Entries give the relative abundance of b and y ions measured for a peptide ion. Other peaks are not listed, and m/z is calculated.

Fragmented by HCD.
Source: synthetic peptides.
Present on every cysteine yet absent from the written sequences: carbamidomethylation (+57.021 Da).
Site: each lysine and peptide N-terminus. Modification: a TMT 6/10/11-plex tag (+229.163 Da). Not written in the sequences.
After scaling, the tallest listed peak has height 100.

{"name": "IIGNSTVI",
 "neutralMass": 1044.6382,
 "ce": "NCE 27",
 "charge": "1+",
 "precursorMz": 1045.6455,
 "data": [[343.254, 41, "b1"], [456.338, 56, "b2"], [513.360, 15, "b3"], [627.403, 28, "b4"], [703.398, 15, "y7"], [714.435, 32, "b5"], [815.482, 58, "b6"], [914.551, 100, "b7"]]}

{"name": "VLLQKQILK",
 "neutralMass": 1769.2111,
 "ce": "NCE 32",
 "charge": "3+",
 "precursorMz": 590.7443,
 "data": [[329.239, 59, "b1"], [376.276, 46, "y1"], [442.323, 34, "b2"], [489.360, 54, "y2"], [520.865, 44, "b5^2"], [544.384, 30, "y5^2"], [555.407, 24, "b3"], [584.895, 67, "b6^2"], [602.444, 30, "y3"], [608.413, 45, "y6^2"], [641.437, 74, "b7^2"], [664.955, 40, "y7^2"], [683.465, 15, "b4"], [697.979, 36, "b8^2"], [721.497, 100, "y8^2"], [730.502, 25, "y4"]]}

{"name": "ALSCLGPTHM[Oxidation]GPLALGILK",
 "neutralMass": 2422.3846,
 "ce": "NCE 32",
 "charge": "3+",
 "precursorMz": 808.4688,
 "data": [[301.207, 13, "b1"], [376.276, 56, "y1"], [414.291, 9, "b2"], [489.360, 58, "y2"], [501.323, 4, "b3"], [527.365, 6, "y8^2"], [583.813, 67, "b9^2"], [602.444, 18, "y3"], [629.394, 3, "y10^2"], [657.331, 60, "b10^2"], [659.465, 100, "y4"], [661.354, 14, "b4"], [685.842, 40, "b11^2"], [697.923, 17, "y11^2"], [748.447, 12, "y12^2"], [772.549, 61, "y5"], [774.438, 21, "b5"], [790.910, 42, "b13^2"], [796.973, 8, "y13^2"], [825.484, 8, "y14^2"], [826.429, 54, "b14^2"], [831.460, 32, "b6"], [843.586, 38, "y6"], [882.971, 24, "b15^2"], [911.481, 11, "b16^2"], [968.023, 6, "b17^2"], [1024.565, 6, "b18^2"], [1029.560, 28, "b8"], [1053.723, 26, "y8"], [1110.745, 47, "y9"], [1166.619, 11, "b9"], [1257.780, 8, "y10"]]}

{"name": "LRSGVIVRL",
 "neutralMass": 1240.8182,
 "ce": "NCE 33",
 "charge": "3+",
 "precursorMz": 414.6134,
 "data": [[132.102, 14, "y1"], [194.139, 3, "y3^2"], [250.181, 40, "b2^2"], [250.681, 15, "y4^2"], [288.203, 9, "y2"], [293.697, 8, "b3^2"], [322.208, 6, "b4^2"], [343.254, 21, "b1"], [371.742, 28, "b5^2"], [372.242, 8, "y7^2"], [387.271, 89, "y3"], [428.284, 100, "b6^2"], [450.293, 9, "y8^2"], [477.819, 48, "b7^2"], [500.355, 95, "y4"], [599.424, 9, "y5"], [656.445, 16, "y6"], [742.477, 4, "b5"], [743.477, 20, "y7"], [855.561, 9, "b6"]]}

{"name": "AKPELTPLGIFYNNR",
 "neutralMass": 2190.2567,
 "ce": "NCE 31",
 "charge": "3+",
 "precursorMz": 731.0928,
 "data": [[175.119, 7, "y1"], [289.162, 2, "y2"], [301.207, 4, "b1"], [329.736, 21, "b2^2"], [403.205, 3, "y3"], [442.784, 54, "b4^2"], [499.326, 43, "b5^2"], [547.293, 15, "y9^2"], [549.850, 100, "b6^2"], [566.268, 9, "y4"], [598.376, 4, "b7^2"], [654.918, 18, "b8^2"], [658.465, 8, "b2"], [683.429, 33, "b9^2"], [713.337, 20, "y5"], [739.971, 18, "b10^2"], [767.407, 1, "y13^2"], [813.505, 8, "b11^2"], [826.421, 5, "y6"], [883.442, 29, "y7"], [895.037, 2, "b12^2"], [946.036, 3, "y14^2"], [952.058, 1, "b13^2"], [996.526, 10, "y8"], [997.645, 3, "b5"], [1009.080, 3, "b14^2"], [1093.579, 37, "y9"], [1098.692, 9, "b6"], [1194.627, 3, "y10"], [1307.711, 3, "y11"], [1533.806, 2, "y13"]]}

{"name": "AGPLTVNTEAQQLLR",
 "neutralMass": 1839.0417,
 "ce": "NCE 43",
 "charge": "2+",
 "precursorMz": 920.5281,
 "data": [[175.119, 92, "y1"], [288.203, 15, "y2"], [301.207, 100, "b1"], [358.229, 77, "b2"], [401.287, 11, "y3"], [455.282, 12, "b3"], [529.346, 9, "y4"], [568.366, 35, "b4"], [657.404, 4, "y5"], [669.413, 37, "b5"], [728.441, 23, "y6"], [768.482, 15, "b6"], [857.484, 5, "y7"], [882.525, 11, "b7"], [958.532, 5, "y8"], [983.572, 2, "b8"], [1072.575, 6, "y9"], [1112.615, 5, "b9"], [1171.643, 4, "y10"], [1183.652, 3, "b10"], [1272.691, 4, "y11"], [1311.711, 2, "b11"], [1539.849, 1, "y14"], [1665.937, 2, "b14"]]}

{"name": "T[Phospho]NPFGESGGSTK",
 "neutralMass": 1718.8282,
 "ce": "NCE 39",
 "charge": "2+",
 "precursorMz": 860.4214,
 "data": [[376.276, 90, "y1"], [411.184, 44, "b1"], [477.323, 45, "y2"], [525.227, 17, "b2"], [564.355, 33, "y3"], [598.311, 12, "y10^2"], [621.377, 35, "y4"], [678.398, 67, "y5"], [765.430, 100, "y6"], [894.473, 22, "y7"], [951.494, 77, "y8"], [955.412, 3, "b6"], [1098.563, 20, "y9"], [1195.616, 80, "y10"], [1309.659, 20, "y11"]]}

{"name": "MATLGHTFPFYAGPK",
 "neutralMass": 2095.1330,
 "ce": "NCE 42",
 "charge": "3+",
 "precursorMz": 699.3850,
 "data": [[237.168, 3, "y2^2"], [361.211, 16, "b1"], [376.276, 30, "y1"], [420.734, 36, "b6^2"], [432.248, 20, "b2"], [471.257, 30, "b7^2"], [473.328, 52, "y2"], [530.350, 64, "y3"], [533.295, 44, "b3"], [544.792, 3, "b8^2"], [593.318, 3, "b9^2"], [601.387, 42, "y4"], [646.380, 28, "b4"], [703.401, 100, "b5"], [764.450, 18, "y5"], [840.460, 7, "b6"], [911.519, 7, "y6"], [941.508, 2, "b7"], [1008.572, 9, "y7"]]}

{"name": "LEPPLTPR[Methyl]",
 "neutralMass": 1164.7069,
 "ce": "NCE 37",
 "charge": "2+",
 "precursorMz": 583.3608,
 "data": [[189.135, 17, "y1"], [286.187, 11, "y2"], [299.190, 2, "y5^2"], [343.254, 42, "b1"], [347.716, 4, "y6^2"], [387.235, 3, "y3"], [472.297, 100, "b2"], [500.319, 2, "y4"], [569.350, 21, "b3"], [597.372, 10, "y5"], [666.402, 1, "b4"], [694.425, 87, "y6"], [779.486, 14, "b5"], [823.467, 14, "y7"], [880.534, 15, "b6"]]}

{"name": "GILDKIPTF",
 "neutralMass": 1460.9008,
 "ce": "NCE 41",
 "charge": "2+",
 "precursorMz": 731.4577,
 "data": [[166.086, 1, "y1"], [267.134, 9, "y2"], [287.192, 22, "b1"], [364.187, 9, "y3"], [400.276, 28, "b2"], [477.271, 1, "y4"], [493.326, 61, "b5^2"], [513.360, 17, "b3"], [549.868, 26, "b6^2"], [598.394, 2, "b7^2"], [628.387, 100, "b4"], [648.918, 4, "b8^2"], [834.529, 9, "y5"], [949.556, 3, "y6"], [985.645, 8, "b5"], [1062.640, 3, "y7"], [1098.729, 2, "b6"]]}

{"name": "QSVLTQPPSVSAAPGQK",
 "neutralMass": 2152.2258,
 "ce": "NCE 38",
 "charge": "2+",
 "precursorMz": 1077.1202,
 "data": [[358.229, 21, "b1"], [376.276, 17, "y1"], [445.261, 28, "b2"], [504.334, 4, "y2"], [544.329, 39, "b3"], [561.356, 4, "y3"], [634.364, 9, "y11^2"], [657.413, 38, "b4"], [658.409, 100, "y4"], [729.446, 17, "y5"], [758.461, 24, "b5"], [800.483, 6, "y6"], [886.520, 29, "b6"], [887.515, 17, "y7"], [983.572, 1, "b7"], [986.583, 2, "y8"], [1073.615, 3, "y9"], [1170.668, 5, "y10"], [1266.725, 1, "b10"], [1267.721, 22, "y11"], [1496.827, 1, "y13"]]}